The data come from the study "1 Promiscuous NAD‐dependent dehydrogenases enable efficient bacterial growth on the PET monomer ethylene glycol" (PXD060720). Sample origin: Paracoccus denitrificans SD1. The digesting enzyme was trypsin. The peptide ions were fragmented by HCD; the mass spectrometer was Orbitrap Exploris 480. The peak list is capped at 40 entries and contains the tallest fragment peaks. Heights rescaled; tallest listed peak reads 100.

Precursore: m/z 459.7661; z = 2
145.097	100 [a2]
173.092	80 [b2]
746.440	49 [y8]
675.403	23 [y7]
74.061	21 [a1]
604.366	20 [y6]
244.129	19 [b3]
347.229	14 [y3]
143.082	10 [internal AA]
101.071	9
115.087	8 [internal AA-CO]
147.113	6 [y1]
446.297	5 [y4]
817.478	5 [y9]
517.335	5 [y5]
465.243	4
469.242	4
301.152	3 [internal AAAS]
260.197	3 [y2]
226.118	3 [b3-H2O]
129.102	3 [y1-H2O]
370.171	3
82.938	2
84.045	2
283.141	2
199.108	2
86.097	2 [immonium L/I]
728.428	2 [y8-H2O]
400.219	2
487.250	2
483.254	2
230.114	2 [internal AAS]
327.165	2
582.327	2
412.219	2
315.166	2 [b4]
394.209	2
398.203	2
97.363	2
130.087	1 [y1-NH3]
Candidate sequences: {"TAAASAVSIK": "99%"}
Chemical formula: C39H71N11O14; Calculated monoisotopic mass: 917.5182 Da; Matched intensity: 90%; Protein match: Iminosuccinate reductase (bhcD, A1B8Z0); Neutral mass: 917.518 Da